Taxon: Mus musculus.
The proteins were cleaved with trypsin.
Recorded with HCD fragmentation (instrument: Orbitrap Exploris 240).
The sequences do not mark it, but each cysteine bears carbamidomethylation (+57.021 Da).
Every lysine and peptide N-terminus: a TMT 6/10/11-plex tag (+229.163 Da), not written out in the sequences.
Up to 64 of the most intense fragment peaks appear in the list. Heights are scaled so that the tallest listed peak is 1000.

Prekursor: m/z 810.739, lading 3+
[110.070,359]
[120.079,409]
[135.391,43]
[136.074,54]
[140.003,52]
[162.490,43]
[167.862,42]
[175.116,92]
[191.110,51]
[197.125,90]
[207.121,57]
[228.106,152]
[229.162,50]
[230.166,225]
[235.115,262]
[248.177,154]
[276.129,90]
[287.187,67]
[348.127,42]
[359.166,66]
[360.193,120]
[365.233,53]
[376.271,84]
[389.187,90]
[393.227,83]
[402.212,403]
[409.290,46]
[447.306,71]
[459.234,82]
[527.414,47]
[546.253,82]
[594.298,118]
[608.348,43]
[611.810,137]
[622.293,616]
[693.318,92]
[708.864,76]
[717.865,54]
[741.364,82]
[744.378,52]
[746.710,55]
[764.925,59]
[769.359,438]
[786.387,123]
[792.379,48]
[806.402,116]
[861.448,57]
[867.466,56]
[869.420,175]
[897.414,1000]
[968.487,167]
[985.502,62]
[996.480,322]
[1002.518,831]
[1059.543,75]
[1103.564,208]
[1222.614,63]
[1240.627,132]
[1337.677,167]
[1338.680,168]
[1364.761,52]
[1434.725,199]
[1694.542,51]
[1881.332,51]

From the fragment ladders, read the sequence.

Charge 3+ and m/z 810.739 put the neutral mass of the precursor at 2429.195 Da.

The y ladder begins at 19.018 (water plus a proton) and is read from the C-terminus:
y1 175.116: +156.098 = R
y(n) 360.193: +185.077 = a mass that would fit A + N, or G + Q
y(n) 546.253: +186.060 = a mass that would fit W, or A + D, or E + G
y(n) 693.318: +147.065 = F
y(n) 806.402: +113.084 = L/I
y(n) 1002.518: +196.116 = a mass that would fit P + V
y(n) 1103.564: +101.046 = T
y(n) 1240.627: +137.063 = H
y(n) 1337.677: +97.050 = P
y(n) 1434.725: +97.048 = P
Step from the final y ion to the whole peptide (MH+): 995.48 = residues left unassigned

From the N-terminus, the b series, with one proton (1.007) as its origin:
b1 287.187: +286.180 = G with the terminal +229.16
b2 402.212: +115.025 = a gap consistent with D
b3 459.234: +57.022 = G
b4 622.293: +163.059 = Y
b5 769.359: +147.066 = F
b6 897.414: +128.055 = Q
b7 996.480: +99.066 = V

Partial sequence: G[115.025]GYFQVPPHT[196.116]LF[186.060][185.077]R. Each L may be isoleucine.

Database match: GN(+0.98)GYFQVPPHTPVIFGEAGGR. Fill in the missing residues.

N(+0.98) weighs 115.027, for the gap of 115.025.
PV weighs 196.121, for the gap of 196.116.
GE weighs 186.064, for the gap of 186.060.
AGG weighs 185.080, for the gap of 185.077.
Its calculated mass is 2429.233 Da, and the precursor gives 2429.195.

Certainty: firm
Explained peaks:
  175.12 y1
  360.19 y4
  546.25 y6
  693.32 y7
  806.40 y8
  1002.52 y10
  1103.56 y11
  1240.63 y12
  1337.68 y13
  1434.73 y14
  717.87 y14(2+)
  287.19 b1
  402.21 b2
  459.23 b3
  622.29 b4
  769.36 b5
  897.41 b6
  996.48 b7
  985.50 y10-NH3
  1222.61 y12-H2O
  611.81 y12-H2O(2+)
  708.86 y14-H2O(2+)
  594.30 a4
  741.36 a5
  869.42 a6
  968.49 a7
  197.13 internal-VP
  207.12 internal-PH-CO
  235.12 internal-PH
  276.13 internal-FQ
  110.07 Imm-H
  120.08 Imm-F
  136.07 Imm-Y
  230.17 cleaved tag
  1338.68 y13 isotope